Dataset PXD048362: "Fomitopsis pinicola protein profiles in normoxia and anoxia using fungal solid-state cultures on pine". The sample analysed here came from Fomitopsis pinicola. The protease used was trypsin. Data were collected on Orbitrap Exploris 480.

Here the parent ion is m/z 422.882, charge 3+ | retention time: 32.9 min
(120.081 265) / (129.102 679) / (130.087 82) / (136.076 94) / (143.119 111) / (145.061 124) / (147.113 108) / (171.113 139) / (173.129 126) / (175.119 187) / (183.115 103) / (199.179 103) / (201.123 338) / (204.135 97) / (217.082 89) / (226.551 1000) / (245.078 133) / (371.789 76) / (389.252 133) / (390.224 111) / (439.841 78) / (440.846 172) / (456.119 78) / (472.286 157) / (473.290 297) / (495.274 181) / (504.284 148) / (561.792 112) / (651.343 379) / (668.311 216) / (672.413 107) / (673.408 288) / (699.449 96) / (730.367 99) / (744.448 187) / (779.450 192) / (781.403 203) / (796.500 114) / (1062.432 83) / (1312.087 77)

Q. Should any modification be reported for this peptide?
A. No reportable modification.

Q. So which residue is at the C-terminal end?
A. Arginine [R].

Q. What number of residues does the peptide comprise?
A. It contains 11 residues.

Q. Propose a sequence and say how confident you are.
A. GSDEVKFDTLR
Certainty: 0.99

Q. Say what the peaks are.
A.
y5 651.343
Imm-F 120.081
y6 779.450
y1 175.119
y8-H2O²⁺ 495.274
y4 504.284
y3 389.252
b2 145.061
y9²⁺ 561.792
y6²⁺ 390.224

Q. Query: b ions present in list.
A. b2.

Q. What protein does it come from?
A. Coatomer subunit beta (DAEQUDRAFT_722544, A0A165T4B7, Daedalea quercina), residues 32 to 42.

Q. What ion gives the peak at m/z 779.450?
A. m/z 779.450 corresponds to y6, i.e. the last 6 residues (KFDTLR), charge 1+.